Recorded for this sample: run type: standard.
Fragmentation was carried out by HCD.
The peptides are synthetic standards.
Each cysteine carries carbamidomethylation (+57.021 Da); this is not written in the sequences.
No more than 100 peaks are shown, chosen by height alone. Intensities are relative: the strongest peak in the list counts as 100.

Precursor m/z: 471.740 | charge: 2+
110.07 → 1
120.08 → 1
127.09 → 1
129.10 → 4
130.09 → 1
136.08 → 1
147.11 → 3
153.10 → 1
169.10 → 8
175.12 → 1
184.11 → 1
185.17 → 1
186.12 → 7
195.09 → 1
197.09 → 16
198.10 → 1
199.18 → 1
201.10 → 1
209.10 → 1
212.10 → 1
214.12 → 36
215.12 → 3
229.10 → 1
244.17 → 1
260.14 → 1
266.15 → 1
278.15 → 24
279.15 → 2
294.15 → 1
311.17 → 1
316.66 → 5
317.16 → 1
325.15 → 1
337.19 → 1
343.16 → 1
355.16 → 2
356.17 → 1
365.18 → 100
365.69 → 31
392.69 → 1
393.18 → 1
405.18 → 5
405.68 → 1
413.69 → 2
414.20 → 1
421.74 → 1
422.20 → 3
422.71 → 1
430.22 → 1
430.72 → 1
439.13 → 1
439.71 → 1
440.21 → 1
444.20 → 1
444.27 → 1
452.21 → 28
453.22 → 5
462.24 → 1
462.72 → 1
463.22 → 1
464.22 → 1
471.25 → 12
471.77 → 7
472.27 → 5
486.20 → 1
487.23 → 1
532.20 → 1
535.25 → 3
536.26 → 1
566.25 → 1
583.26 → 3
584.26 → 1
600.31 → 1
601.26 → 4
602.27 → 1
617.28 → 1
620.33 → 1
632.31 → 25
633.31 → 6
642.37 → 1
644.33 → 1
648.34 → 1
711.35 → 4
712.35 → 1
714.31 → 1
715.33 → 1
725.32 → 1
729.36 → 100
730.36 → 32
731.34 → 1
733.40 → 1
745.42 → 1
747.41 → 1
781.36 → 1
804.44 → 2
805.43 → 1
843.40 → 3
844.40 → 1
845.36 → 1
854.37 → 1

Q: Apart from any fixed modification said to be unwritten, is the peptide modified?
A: No, none to report.

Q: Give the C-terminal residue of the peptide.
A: Lysine, written K.

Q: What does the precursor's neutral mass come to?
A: 941.465 Da, which is the difference m/z − 1.00728 multiplied by 2.

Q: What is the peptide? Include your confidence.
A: VNPPAADMK
Posterior probability: 99%

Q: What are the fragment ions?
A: 129.10 (y1-H2O), 130.09 (y1-NH3), 147.11 (y1), 169.10 (internal PA), 184.11 (internal NP-CO), 186.12 (a2), 197.09 (b2-NH3), 198.10 (b2-NH3 M+1), 212.10 (internal NP), 214.12 (b2), 215.12 (b2 M+1), 260.14 (y2-H2O), 266.15 (internal PPA), 278.15 (y2), 279.15 (y2 M+1), 294.15 (b3-NH3), 311.17 (b3), 316.66 (y6++), 317.16 (y6++ M+1), 337.19 (internal PPAA), 355.16 (internal PAAD), 365.18 (y7++), 365.69 (y7++ M+1), 393.18 (y3), 413.69 (y8-NH3++), 414.20 (y8-NH3++ M+1), 422.20 (y8++), 422.71 (y8++ M+1), 452.21 (internal PPAAD), 453.22 (internal PPAAD M+1), 464.22 (y4), 486.20 (internal PAADM), 535.25 (y5), 536.26 (y5 M+1), 583.26 (internal PPAADM), 584.26 (internal PPAADM M+1), 632.31 (y6), 633.31 (y6 M+1), 711.35 (y7-H2O), 712.35 (y7-H2O M+1), 729.36 (y7), 730.36 (y7 M+1), 843.40 (y8), 844.40 (y8 M+1)

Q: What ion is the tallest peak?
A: Ion: y7++. m/z: 365.18. Corresponds to the last 7 residues (PPAADMK), charge 2+.

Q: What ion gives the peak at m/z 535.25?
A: Assignment for m/z 535.25: y5, i.e. the last 5 residues (AADMK), charge 1+.

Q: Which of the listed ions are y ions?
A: y1, y2, y3, y4, y5, y6, y7 and y8.